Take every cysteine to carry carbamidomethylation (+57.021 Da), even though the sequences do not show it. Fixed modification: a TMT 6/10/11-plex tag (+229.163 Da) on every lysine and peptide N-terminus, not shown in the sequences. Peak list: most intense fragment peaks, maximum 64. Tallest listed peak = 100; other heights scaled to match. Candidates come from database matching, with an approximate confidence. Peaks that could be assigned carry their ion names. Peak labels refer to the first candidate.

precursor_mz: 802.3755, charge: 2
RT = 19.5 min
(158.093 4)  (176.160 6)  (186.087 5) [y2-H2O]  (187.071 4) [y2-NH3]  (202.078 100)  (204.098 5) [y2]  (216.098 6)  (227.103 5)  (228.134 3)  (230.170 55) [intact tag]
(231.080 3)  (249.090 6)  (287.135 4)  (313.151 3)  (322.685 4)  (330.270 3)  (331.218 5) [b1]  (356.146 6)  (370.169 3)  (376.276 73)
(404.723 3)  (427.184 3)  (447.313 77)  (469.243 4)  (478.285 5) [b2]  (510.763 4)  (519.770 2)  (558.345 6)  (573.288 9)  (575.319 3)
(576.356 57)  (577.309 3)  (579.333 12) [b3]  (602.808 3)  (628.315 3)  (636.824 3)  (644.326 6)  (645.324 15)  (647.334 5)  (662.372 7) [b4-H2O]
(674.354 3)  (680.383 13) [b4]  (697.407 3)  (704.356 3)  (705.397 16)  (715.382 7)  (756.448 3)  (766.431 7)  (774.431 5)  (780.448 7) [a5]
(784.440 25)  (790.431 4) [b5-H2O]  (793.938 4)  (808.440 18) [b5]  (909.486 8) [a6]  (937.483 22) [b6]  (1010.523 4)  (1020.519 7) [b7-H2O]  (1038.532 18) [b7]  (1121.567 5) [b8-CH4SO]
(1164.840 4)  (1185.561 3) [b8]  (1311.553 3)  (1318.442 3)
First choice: TFTTQETM(ox)TNAN
Match confidence: very strong, 99%
Mods: oxidation on M8 | Molecular formula: C63[13C]4H107N16[15N]O26S | Theoretical neutral mass: 1602.7398 Da | Precursor error: -2.1 ppm | Matched intensity: 28% | Cleavages seen: 9 of 11 | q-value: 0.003

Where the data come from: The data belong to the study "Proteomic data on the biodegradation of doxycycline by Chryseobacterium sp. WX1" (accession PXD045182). The specimen is from Chryseobacterium sp. P567. Conditions of this sample: strain: WX1; material: cells; time: 24 h; medium: doxycycline degradation medium. Digestion enzyme: trypsin. Fragmentation was carried out by HCD, with Orbitrap Exploris 480 as the instrument.